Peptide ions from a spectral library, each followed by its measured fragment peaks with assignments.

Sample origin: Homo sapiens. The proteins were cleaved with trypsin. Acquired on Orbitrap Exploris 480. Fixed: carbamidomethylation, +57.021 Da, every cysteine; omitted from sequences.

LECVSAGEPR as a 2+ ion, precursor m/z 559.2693
120.0807	104	?
127.0865	90	?
129.0659	52	AG internal
129.1026	138	?
130.0502	30	?
133.0430	285	immonium C(cam)
136.0761	81	?
141.1022	194	?
143.0819	43	?
143.1182	67	?
145.0977	56	?
147.0768	49	?
155.0819	79	?
169.0970	99	?
171.0770	46	?
171.1129	33	?
175.1191	55	y1
186.0875	45	?
186.1242	39	?
197.1295	39	?
215.1389	364	a2
226.4336	106	?
226.4663	117	?
232.1117	302	CV-CO internal
243.1345	266	b2
255.1450	112	y2-NH3
260.1071	54	CV internal
272.0708	71	?
272.1719	415	y2
277.1179	31	?
283.1406	147	?
297.1566	51	?
312.1550	131	?
329.1909	38	?
354.1805	46	?
357.1850	41	?
382.7073	113	?
383.7014	39	?
403.1651	219	b3
411.2238	54	?
429.2029	39	y8-H2O++
442.2412	34	?
444.2218	52	?
448.2293	51	?
448.5550	31	?
458.2368	194	y4
462.2388	37	?
466.2416	62	?
496.2328	30	?
529.2746	164	y5
531.2740	45	?
541.2751	82	?
598.2954	32	y6-H2O
616.3055	999	y6
667.3522	94	?
713.3640	59	?
715.3741	370	y7
724.4099	36	?
764.4080	159	?
821.4279	254	?
875.4052	591	y8
932.4667	45	?
986.4318	31	y9-H2O
1004.4518	87	y9
Conf.: 99%

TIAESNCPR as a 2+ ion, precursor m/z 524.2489
120.0809	44	?
127.0867	30	?
129.1023	85	?
133.0318	21	?
133.0432	38	immonium C(cam)
133.0607	115	?
136.0757	159	?
142.1226	28	?
143.1176	67	?
150.0582	69	?
155.0810	27	?
171.0762	24	?
173.0919	35	AE-CO internal
173.1287	28	?
175.1191	53	y1
187.0718	17	?
187.1084	44	?
187.1440	999	a2
193.0973	14	?
201.0866	35	AE internal
215.1389	193	b2
226.4314	20	?
226.4630	40	?
254.1608	38	y2-H2O
255.1442	35	y2-NH3
272.1717	40	y2
286.1757	29	b3
313.1209	19	?
339.6696	14	?
343.6780	16	?
356.1923	14	?
368.1809	39	?
369.2002	37	?
432.2027	22	y3
435.7118	23	?
443.8972	23	?
444.2296	22	?
458.2788	38	?
546.2469	32	y4
562.1931	15	?
574.7985	22	?
580.3028	15	?
608.8195	16	?
610.3155	16	?
610.8217	18	?
633.2773	193	y5
644.3380	43	?
656.3279	16	?
665.3431	90	?
669.3585	14	?
697.3783	15	?
707.3628	20	?
735.3542	101	?
744.3124	15	y6-H2O
753.3967	18	?
754.4025	23	?
762.3204	180	y6
788.4258	16	?
815.3442	31	y7-H2O
816.3356	30	y7-NH3
833.3577	893	y7
870.4252	60	?
898.4192	43	?
974.4871	24	?
Conf.: 99%

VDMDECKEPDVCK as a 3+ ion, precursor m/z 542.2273
120.0810	158	?
127.0866	207	?
129.1022	513	y1-H2O
130.0860	154	y1-NH3
133.0433	203	immonium C(cam)
136.0755	161	?
143.0821	188	?
143.1181	125	?
145.0976	162	?
147.1131	221	y1
155.0815	168	?
169.0973	362	?
171.0760	554	?
175.1191	146	?
187.1084	327	a2
213.0876	137	?
215.1037	364	b2
219.0800	212	?
226.4417	999	?
226.4728	191	?
247.0743	157	?
257.2241	89	?
260.1117	108	?
265.1412	139	?
289.1323	227	y2-H2O
300.1200	308	?
307.1437	587	y2
362.1029	147	DMD internal
367.1931	114	?
373.7193	115	?
406.2134	277	y3
408.2014	124	?
432.2246	139	?
456.7258	939	?
486.2521	122	?
515.2520	240	?
529.2733	202	?
586.2988	497	?
618.2911	746	y5
640.2722	201	y10++
662.2430	122	?
702.3417	226	?
705.7886	368	y11++
729.3198	208	y6-H2O
747.3363	177	y6
756.3908	167	?
763.3016	477	y12++
793.2820	134	?
815.3899	535	?
908.3076	122	?
912.4247	112	?
1024.4977	121	?
1029.5034	210	?
1035.4625	135	y8
1219.4738	141	b10
Conf.: 99%